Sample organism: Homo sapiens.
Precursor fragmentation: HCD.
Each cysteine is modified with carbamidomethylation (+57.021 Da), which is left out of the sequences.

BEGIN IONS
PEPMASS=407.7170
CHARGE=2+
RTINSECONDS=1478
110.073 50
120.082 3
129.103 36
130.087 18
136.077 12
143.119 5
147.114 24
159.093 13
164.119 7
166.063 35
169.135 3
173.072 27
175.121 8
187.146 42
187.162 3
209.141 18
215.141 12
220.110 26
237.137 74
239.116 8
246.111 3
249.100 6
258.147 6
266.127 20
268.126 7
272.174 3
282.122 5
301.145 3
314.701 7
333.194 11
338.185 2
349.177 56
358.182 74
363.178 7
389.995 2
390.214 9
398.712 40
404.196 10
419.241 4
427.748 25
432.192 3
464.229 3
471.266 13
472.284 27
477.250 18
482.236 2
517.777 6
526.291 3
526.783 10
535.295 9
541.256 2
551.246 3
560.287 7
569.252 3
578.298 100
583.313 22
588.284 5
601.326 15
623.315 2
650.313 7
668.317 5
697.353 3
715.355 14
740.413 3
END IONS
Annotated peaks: 110.073 = imm H; 129.103 = y1-H2O; 130.087 = y1-NH3; 147.114 = y1; 159.093 = imm W; 209.141 = a2; 237.137 = b2; 239.116 = int(HT); 246.111 = int(TSG); 333.194 = y2; 338.185 = b3; 349.177 = y6-H2O²⁺; 358.182 = y6²⁺; 390.214 = y3; 398.712 = p-H2O²⁺; 432.192 = int(TSGW); 464.229 = b5-H2O; 477.250 = y4; 482.236 = b5; 560.287 = y5-H2O; 578.298 = y5; 650.313 = b6-H2O; 668.317 = b6; 697.353 = y6-H2O; 715.355 = y6
Potential peptides: {"VHTSGWK": 0.99}
Modified residues: none | Elemental formula: C37H55N11O10 | Explained intensity: 59% | Observed mass: 813.419 Da